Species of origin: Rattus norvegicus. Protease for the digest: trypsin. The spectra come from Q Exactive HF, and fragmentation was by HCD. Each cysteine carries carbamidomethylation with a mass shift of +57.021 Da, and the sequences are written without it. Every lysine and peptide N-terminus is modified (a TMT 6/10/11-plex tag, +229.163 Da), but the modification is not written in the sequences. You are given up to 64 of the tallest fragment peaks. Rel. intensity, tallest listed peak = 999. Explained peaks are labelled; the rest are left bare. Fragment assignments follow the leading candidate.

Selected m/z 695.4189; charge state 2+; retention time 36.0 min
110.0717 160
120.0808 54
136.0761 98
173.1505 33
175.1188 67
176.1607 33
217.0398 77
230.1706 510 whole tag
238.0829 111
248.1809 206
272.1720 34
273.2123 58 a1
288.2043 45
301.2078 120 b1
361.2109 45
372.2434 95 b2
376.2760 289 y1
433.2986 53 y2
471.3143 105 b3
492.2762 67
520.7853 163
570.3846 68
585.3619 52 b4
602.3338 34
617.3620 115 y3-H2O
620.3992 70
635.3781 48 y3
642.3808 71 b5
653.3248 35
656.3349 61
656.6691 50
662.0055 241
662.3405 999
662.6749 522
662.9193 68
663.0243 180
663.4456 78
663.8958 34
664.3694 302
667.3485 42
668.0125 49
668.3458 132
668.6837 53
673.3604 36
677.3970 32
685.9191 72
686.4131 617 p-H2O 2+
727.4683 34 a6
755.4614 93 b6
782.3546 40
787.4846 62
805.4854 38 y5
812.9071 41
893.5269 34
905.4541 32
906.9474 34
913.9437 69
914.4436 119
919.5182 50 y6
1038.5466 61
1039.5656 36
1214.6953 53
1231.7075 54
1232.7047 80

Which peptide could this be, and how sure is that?
AAVNGLW(ox)GK
Match probability: 90%
Competing matches: none in contention

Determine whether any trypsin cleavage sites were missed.
No missed sites.

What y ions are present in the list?
y1, y2, y3, y5 and y6.

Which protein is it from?
Hemoglobin subunit beta-1 (Hbb, P02091), residues 10 to 18; the same sequence is also encoded elsewhere (other genes: 1).